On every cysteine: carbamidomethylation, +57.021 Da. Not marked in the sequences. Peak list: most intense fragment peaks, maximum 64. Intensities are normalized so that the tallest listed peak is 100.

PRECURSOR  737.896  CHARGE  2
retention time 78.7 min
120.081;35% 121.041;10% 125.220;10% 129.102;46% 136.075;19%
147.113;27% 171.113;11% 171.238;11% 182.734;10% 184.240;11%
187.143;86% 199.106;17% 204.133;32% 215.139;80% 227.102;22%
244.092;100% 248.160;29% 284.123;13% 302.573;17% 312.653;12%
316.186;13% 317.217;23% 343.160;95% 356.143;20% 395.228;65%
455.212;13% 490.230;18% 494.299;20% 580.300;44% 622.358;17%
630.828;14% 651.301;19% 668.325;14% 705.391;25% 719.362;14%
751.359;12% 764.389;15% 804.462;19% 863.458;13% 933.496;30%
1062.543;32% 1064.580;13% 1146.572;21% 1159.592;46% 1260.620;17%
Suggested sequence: TLTPEEVSAMVLGK - 0.99
Theoretical neutral mass: 1473.7749 Da
Share of listed intensity explained: 55%
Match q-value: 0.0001
Observed mass: 1473.777 Da
Stretches of unproven order: T1-L2, S8-V11
Peak annotations:
129.102,y1-H2O
147.113,y1
171.113,int. LG
187.143,a2
199.106,int. TP
204.133,y2
215.139,b2
227.102,int. PE
316.186,b3
317.217,y3
356.143,int. PEE
395.228,b4-H2O
455.212,int. PEEV
580.300,y11++
630.828,y12++
705.391,y7
804.462,y8
933.496,y9
1062.543,y10
1159.592,y11
1260.620,y12

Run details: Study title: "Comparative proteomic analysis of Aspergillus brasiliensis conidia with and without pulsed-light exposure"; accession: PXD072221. Source organism: Aspergillus brasiliensis CBS 101740. The sample: strain: CBS 101740; material: conidia; treatment: untreated control; dose: 0 J/cm2. Digestion enzyme: trypsin. Recorded on Q Exactive HF.